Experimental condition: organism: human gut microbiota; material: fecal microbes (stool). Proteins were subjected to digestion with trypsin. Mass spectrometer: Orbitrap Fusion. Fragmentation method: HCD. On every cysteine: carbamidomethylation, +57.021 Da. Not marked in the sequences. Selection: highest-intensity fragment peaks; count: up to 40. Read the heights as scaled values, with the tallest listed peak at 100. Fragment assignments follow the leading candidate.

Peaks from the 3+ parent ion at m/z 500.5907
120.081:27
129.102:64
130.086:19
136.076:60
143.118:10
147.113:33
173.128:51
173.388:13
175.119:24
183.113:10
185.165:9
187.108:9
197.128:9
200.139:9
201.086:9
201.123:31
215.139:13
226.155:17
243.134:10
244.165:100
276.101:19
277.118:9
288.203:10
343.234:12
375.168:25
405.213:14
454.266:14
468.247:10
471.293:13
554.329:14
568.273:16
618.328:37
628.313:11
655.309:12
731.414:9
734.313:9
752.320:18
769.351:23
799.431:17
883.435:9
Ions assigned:
imm. F	120.081
y1-18	129.102
y1-17	130.086
imm. Y	136.076
y1	147.113
int. VP	197.128
y2-18	226.155
y2	244.165
int. M(ox)Q	276.101
int. FE	277.118
y3	343.234
int. NIM(ox)	375.168
b3	405.213
y4-17	454.266
y4	471.293
y5-64	554.329
b4	568.273
y5	618.328
b5	655.309
y6	731.414
b6-17	752.320
b6	769.351
Assignment: KFEYSNIM(ox)QVPK
Est. probability: 0.99
PTMs: oxidation on M8
Calculated monoisotopic mass: 1498.7490 Da
Mass error: +0.8 ppm
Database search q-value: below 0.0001
Stretches of unproven order: K1-E3